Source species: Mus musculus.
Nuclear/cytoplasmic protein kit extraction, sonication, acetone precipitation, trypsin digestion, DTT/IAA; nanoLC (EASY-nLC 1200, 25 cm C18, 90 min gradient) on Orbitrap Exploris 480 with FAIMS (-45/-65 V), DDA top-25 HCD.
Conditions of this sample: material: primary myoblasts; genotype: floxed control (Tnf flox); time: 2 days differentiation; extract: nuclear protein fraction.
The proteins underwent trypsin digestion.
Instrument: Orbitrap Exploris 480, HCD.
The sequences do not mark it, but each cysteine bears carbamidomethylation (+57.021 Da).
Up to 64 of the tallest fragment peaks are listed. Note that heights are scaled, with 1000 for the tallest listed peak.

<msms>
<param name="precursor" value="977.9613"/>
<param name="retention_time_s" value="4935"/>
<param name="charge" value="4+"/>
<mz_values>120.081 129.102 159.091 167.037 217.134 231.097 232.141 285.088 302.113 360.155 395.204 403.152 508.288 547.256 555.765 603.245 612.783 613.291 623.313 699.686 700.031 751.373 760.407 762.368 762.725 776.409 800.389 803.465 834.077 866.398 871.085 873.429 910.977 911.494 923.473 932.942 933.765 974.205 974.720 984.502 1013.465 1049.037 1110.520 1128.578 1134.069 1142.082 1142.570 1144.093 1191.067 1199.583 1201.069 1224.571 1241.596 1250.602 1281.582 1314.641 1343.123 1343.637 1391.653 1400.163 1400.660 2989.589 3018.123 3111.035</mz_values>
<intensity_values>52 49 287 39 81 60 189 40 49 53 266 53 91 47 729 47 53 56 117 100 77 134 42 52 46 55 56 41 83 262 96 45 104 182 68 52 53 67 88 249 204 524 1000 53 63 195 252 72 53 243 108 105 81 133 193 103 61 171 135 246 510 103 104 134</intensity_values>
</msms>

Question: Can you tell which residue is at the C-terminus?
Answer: Arginine (R)

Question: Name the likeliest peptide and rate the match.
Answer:
1. MSGKKDLYLASVFHATAFEWDTEGNPFDQDIYGR	0.99

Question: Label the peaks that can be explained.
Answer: {"y9": 1110.520, "y9++": 555.765, "b19++": 1049.037, "b25++ 13C": 1400.660, "Imm-W": 159.091, "y3": 395.204, "y7": 866.398, "b18++": 984.502, "b25++": 1400.163, "b21++": 1199.583, "y8": 1013.465, "b20++": 1142.082, "y11": 1281.582, "y2": 232.141, "b25-NH3++": 1391.653, "y6": 751.373, "y5": 623.313, "y10": 1224.571, "b17++": 910.977, "b23++": 1314.641, "b19+++": 699.686, "y4": 508.288, "b22-NH3++": 1241.596, "b8": 923.473, "b24++": 1343.123, "internal TE": 231.097, "internal PFD": 360.155, "b21-NH3++": 1191.067, "b25+++": 933.765, "y10++": 612.783, "Imm-F": 120.081, "internal WD": 302.113, "y9-NH3++": 547.256, "internal PFDQD": 603.245, "b7": 760.407}

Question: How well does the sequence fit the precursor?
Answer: Compared with the calculated m/z (977.9611), the error amounts to +0.2 ppm.